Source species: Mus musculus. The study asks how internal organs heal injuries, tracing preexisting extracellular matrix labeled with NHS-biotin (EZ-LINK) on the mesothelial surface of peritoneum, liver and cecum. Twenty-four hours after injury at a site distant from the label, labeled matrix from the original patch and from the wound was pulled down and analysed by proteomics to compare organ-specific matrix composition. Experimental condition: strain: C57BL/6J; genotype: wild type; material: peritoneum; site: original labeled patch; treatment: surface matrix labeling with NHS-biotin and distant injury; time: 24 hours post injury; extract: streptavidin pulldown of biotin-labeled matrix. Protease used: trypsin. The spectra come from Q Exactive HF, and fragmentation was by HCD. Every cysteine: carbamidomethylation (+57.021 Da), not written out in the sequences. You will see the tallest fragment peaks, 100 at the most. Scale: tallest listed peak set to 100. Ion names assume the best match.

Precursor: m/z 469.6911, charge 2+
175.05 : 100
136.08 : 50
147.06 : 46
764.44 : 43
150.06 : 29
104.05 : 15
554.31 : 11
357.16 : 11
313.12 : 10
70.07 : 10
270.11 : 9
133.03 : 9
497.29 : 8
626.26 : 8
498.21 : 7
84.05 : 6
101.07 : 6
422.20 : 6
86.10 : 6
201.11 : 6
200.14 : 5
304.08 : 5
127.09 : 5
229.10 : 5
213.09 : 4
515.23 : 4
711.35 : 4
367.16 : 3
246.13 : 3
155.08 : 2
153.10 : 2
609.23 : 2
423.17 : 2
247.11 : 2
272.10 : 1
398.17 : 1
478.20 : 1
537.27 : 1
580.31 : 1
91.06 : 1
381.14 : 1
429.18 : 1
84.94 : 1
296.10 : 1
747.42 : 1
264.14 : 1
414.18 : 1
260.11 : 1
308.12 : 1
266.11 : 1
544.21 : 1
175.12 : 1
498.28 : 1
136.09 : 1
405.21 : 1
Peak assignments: 136.08 (imm Y); 150.06 (y1); 104.05 (imm M); 313.12 (y2); 70.07 (imm P); 270.11 (b3); 626.26 (b6); 498.21 (b5); 84.05 (imm Q-17); 101.07 (imm Q); 127.09 (a2); 367.16 (b4); 155.08 (b2); 609.23 (b6-17)
Plausible peptides:
- GPDPMQYM | 0.99
Modifications: none
Molecular formula: C40H59N9O13S2
Monoisotopic mass: 937.3674 Da
Precursor error: +0.3 ppm
Intensity explained: 35%
Protein: Collagen alpha-1(II) chain (Col2a1, P28481)
Residues: 1232-1239
Precursor neutral mass: 937.368 Da
Order not fixed by the main ion series: G1-P2